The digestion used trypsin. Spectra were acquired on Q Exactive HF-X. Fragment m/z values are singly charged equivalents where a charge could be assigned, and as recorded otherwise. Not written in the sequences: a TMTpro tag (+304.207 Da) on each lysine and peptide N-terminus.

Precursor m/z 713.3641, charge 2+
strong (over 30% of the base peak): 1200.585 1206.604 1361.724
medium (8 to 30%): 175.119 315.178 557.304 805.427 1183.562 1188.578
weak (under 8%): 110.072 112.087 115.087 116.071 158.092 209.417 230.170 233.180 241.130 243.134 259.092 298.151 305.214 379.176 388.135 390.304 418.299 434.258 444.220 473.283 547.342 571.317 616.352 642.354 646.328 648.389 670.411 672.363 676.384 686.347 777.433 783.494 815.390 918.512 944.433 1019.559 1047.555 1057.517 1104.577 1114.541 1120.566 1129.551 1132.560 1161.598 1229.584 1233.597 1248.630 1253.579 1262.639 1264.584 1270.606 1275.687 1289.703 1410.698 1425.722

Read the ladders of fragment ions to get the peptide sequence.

The precursor appears at m/z 713.3641 with charge 2+; its neutral mass is 1424.714 Da.

Series: b; read from: N-terminus; start: a proton (1.007):
b1 418.299: +417.292 = L/I with the terminal +304.21
b2 547.342: +129.043 = E
b3 676.384: +129.042 = E
b4 805.427: +129.043 = E
b5 918.512: +113.085 = L/I
b6 1047.555: +129.043 = E
b7 1104.577: +57.022 = G
Going from the last b ion to the whole peptide (MH+ minus water): 303.13 = a gap (could be M(+15.99) + R, in either order)

Putting the steps together: LEEELEG(303.13 Da). This is not a full sequence. L is written for L/I.

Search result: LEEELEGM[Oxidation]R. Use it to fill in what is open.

303.13: M[Oxidation]R, 303.137 by calculation
The peptide's calculated mass is 1424.714 Da.

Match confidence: near certain
What each peak is: 112.087 imm. R-NH3, 158.092 y1-NH3, 175.119 y1, 305.214 cleaved tag, 315.178 y3-CH4SO, 379.176 y3, 390.304 a1, 418.299 b1, 444.220 y4-CH4SO, 547.342 b2, 557.304 y5-CH4SO, 648.389 a3, 676.384 b3, 686.347 y6-CH4SO, 777.433 a4, 805.427 b4, 815.390 y7-CH4SO, 918.512 b5, 944.433 y8-CH4SO, 1019.559 a6, 1047.555 b6, 1104.577 b7, 1233.597 b8-H2O, 1425.722 p